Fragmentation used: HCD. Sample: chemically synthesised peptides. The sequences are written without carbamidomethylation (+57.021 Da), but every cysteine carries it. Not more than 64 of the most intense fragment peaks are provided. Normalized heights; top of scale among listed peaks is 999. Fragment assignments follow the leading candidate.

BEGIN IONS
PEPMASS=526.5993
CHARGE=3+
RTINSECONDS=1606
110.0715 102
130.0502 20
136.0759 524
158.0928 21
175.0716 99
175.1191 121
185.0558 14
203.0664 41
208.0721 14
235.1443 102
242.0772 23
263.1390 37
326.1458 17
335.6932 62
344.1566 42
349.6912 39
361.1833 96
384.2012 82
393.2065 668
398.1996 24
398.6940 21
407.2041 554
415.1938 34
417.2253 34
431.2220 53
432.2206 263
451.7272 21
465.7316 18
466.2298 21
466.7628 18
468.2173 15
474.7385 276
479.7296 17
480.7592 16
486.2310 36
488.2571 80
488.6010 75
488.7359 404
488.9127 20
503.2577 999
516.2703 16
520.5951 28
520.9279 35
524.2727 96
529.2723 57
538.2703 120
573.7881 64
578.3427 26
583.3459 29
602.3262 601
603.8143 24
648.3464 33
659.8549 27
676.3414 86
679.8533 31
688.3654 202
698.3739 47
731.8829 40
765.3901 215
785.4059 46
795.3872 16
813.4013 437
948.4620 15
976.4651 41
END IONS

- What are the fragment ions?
  y(1) (175.1191); y(3) (361.1833); y(4) (432.2206); y(5) (503.2577); y(6) (602.3262); y(7) (765.3901); y(8)++ (451.7272); y(11)++ (659.8549); y(12)++ (688.3654); y(13)++ (731.8829); y(13)+++ (488.2571); b(2) (203.0664); b(5) (529.2723); b(6) (676.3414); b(7) (813.4013); b(7)++ (407.2041); b(8) (976.4651); b(8)++ (488.7359); b(9)++ (538.2703); b(10)++ (573.7881); y(1)-NH3 (158.0928); y(3)-NH3 (344.1566); y(4)-NH3 (415.1938); y(5)-NH3 (486.2310); y(12)-NH3++ (679.8533); b(2)-H2O (185.0558); b(3)-H2O (242.0772); b(7)-H2O (795.3872); b(7)-H2O++ (398.1996); b(7)-NH3++ (398.6940); b(8)-H2O++ (479.7296); a(2) (175.0716); a(6) (648.3464); a(7) (785.4059); parent-H2O+++ (520.5951); parent-NH3+++ (520.9279); int(YV-CO) (235.1443); int(YV) (263.1390); immonium H (110.0715); immonium Y (136.0759)

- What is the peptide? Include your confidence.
  DSGLRFHYVAAGER 0.99